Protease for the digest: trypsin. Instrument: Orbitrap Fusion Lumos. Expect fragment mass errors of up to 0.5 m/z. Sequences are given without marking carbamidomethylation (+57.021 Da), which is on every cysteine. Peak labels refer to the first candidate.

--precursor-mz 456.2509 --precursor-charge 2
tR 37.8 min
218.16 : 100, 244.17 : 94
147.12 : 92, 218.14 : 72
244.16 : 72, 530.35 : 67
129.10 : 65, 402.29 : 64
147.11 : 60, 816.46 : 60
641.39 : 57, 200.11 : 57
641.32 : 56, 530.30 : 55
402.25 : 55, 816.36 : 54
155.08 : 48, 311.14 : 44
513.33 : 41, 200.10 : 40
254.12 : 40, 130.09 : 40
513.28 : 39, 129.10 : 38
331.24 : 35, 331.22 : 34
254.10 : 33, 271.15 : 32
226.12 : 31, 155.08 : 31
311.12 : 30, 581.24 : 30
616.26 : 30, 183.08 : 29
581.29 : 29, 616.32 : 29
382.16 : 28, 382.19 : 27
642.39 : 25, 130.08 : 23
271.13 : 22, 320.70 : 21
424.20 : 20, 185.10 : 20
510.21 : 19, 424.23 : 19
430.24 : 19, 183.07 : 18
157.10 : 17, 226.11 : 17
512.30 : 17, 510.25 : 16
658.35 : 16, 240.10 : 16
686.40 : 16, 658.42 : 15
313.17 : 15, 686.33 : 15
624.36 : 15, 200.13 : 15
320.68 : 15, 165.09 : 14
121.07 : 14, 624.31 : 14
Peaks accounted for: 129.10 [y1-H2O] | 147.12 [y1] | 155.08 [a2] | 165.09 [b2-H2O] | 183.08 [b2] | 200.11 [y2-H2O] | 218.16 [y2] | 226.12 [a3] | 254.12 [b3] | 313.17 [y3-H2O] | 331.24 [y3] | 382.16 [b4] | 402.29 [y4] | 510.21 [b5] | 530.35 [y5] | 581.24 [b6] | 658.35 [y6]
Top candidate: [Gln->pyro-Glu]-QAAQQALAK
ID confidence: 99%
Modifications: cyclisation to pyroglutamate on the N-terminus | Mass error: +0.0 ppm | Intensity explained: 33% | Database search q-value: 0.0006 | Precursor neutral mass: 910.487 Da